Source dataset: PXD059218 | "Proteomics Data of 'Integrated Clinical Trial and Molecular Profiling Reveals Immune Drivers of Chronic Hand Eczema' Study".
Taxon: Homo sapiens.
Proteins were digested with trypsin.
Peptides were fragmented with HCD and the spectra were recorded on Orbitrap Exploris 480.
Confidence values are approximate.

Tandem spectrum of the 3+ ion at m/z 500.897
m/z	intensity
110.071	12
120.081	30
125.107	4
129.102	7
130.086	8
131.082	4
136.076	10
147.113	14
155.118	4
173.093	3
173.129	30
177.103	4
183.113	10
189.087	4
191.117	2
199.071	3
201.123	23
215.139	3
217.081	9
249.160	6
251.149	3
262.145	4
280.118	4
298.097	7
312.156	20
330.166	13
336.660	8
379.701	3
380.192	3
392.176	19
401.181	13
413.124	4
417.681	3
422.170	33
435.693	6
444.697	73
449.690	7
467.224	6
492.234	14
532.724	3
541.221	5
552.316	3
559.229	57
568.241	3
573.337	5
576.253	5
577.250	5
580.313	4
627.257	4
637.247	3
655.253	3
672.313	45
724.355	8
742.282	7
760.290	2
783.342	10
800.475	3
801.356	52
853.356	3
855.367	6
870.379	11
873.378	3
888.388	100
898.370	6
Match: no confident match